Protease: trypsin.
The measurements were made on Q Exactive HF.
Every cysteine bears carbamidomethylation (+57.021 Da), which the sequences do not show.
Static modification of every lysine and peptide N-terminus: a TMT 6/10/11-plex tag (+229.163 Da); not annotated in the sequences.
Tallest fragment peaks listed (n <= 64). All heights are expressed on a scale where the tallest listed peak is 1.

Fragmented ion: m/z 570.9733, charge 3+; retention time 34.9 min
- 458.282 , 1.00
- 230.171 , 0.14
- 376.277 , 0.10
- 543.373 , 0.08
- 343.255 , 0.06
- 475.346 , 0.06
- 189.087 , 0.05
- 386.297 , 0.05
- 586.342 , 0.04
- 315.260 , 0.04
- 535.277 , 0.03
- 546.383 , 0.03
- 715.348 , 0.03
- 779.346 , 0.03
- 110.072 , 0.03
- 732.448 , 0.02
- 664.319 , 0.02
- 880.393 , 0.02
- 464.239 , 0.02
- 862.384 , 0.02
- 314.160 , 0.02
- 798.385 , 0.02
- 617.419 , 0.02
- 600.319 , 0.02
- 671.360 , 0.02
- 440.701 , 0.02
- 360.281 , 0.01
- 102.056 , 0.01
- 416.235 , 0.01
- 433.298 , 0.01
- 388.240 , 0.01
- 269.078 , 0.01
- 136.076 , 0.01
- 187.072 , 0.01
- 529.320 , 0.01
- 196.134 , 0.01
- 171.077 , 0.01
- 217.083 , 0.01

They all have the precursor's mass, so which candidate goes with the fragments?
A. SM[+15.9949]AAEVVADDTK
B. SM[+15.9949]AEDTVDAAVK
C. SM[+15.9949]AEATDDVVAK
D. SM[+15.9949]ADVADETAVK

Option B, SM[+15.9949]AEDTVDAAVK. How many b and y ions does each candidate match? 3 for A, 10 for B, 5 for C and 5 for D.

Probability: 99%
Assigned peaks: 230.171 tag ion, 376.277 y1, 475.346 y2, 535.277 b3, 546.383 y3, 715.348 b5-CH4SO, 779.346 b5, 732.448 y5, 664.319 b4, 880.393 b6, 464.239 b2, 862.384 b6-H2O, 617.419 y4, 600.319 b4-CH4SO, 102.056 immonium E